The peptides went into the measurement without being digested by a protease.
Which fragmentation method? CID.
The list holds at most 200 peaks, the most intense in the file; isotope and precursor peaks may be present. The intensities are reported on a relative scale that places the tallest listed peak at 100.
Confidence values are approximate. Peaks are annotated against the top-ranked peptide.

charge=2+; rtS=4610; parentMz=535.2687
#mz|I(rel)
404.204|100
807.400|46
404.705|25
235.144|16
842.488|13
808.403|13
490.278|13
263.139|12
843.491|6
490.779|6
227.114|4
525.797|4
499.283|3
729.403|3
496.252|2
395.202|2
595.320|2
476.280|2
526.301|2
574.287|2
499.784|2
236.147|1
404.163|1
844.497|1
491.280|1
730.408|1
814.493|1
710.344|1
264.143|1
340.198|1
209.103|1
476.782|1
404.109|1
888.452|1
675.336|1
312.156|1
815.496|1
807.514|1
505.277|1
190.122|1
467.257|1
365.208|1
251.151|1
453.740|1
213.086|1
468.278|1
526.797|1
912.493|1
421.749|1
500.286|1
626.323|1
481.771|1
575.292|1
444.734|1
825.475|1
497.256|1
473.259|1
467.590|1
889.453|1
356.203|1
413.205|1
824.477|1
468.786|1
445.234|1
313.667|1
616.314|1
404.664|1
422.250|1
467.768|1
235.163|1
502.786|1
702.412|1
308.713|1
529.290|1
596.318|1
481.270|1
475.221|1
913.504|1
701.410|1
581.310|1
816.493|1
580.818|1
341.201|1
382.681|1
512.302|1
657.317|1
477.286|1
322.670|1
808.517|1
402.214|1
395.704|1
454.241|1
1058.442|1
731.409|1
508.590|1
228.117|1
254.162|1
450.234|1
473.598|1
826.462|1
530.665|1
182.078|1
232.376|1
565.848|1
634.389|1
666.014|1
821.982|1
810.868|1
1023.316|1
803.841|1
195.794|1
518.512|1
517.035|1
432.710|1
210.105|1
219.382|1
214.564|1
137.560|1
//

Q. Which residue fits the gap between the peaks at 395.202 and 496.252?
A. A difference of 101.050 is observed; it matches threonine (T), residue mass 101.048.

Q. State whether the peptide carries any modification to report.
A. Negative.

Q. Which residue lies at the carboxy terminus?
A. Y (tyrosine).

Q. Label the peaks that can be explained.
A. 395.202 = y3+, 496.252 = y4+, 595.320 = y5+, 710.344 = y6+, 807.400 = y7+, 404.204 = y7++, 453.740 = y8++, 263.139 = b2+, 475.221 = b4+, 574.287 = b5+, 675.336 = b6+, 888.452 = b8+, 444.734 = b8++, 235.144 = a2+, 213.086 = int. PD, 312.156 = int. VPD, 413.205 = int. PDVT, 626.323 = int. PDVTGR, 236.147 = a2+ M+1, 264.143 = b2+ M+1, 404.705 = y7++ M+1, 445.234 = b8++ M+1, 454.241 = y8++ M+1, 497.256 = y4+ M+1, 575.292 = b5+ M+1, 596.318 = y5+ M+1, 808.403 = y7+ M+1, 889.453 = b8+ M+1

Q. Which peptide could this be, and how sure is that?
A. YVPDVTGRY (confidence 99%)

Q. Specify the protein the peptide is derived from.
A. Filamin-A (FLNA, P21333), residues 1608 to 1616.

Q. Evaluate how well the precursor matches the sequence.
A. Computed m/z 535.2693, giving -1.1 ppm error.

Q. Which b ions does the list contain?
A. b2, b4, b5, b6 and b8.

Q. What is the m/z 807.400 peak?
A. The ion at m/z 807.400 is y7+, corresponding to the last 7 residues (PDVTGRY), charge 1+.